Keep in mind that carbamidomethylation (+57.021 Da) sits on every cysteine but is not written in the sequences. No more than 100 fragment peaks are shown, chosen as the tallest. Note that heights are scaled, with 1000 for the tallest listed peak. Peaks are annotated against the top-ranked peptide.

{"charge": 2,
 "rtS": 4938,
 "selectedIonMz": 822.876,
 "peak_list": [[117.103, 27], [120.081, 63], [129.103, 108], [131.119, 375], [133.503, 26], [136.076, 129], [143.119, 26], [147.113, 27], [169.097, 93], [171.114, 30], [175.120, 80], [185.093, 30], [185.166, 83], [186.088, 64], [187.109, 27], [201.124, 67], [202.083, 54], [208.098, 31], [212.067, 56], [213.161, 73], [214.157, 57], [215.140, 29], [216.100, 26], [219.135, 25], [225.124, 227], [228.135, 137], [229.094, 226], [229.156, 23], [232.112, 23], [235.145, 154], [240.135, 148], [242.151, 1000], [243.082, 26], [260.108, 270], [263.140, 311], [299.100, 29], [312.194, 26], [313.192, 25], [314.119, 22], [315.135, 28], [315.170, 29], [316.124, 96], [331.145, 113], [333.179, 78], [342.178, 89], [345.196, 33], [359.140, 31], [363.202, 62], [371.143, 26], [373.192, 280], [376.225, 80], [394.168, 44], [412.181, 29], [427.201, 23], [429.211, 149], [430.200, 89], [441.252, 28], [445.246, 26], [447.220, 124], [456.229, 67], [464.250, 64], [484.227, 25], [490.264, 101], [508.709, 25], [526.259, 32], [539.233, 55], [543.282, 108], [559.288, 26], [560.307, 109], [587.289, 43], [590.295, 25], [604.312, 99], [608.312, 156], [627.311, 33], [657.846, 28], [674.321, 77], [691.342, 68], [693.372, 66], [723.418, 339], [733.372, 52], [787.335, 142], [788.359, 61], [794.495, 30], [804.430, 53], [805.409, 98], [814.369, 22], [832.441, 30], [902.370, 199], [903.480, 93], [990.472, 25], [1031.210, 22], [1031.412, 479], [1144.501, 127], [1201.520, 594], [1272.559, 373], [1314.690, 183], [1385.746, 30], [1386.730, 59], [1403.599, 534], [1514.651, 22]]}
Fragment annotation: immonium Y at 136.076 | internal GI-CO at 143.119 | internal GI at 171.114 | y1 at 175.120 | a2 at 214.157 | b2-NH3 at 225.124 | internal QM-CO at 232.112 | b2 at 242.151 | internal QM at 260.108 | internal QMA at 331.145 | a3 at 345.196 | y3 at 363.202 | b3 at 373.192 | b4-NH3 at 427.201 | y4-NH3 at 447.220 | y4 at 464.250 | b5-NH3 at 484.227 | y5 at 627.311 | p-NH3^2+ at 814.369 | y7 at 902.370 | y8 at 1031.412 | y9 at 1144.501 | y10 at 1201.520 | y11 at 1272.559 | y12 at 1403.599
First choice: LQMAGIEDCYTSTR
Probability correct: 0.99
Not ruled out: n/a
Modified residues: only the fixed ones
Elemental formula: C67H109N19O25S2
Calculated mass: 1643.7283 Da
Bond coverage: 10 of 13
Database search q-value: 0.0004
Organism: Nematostella vectensis
Neutral mass: 1643.737 Da
Peptide ends: one end was not made by the enzyme
Stretches of unproven order: L1-Q2, D8-C9, S12-T13

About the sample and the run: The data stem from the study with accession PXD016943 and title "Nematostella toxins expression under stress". Taxon: Nematostella vectensis. Proteins were subjected to digestion with trypsin. Instrument and fragmentation method: Q Exactive, HCD.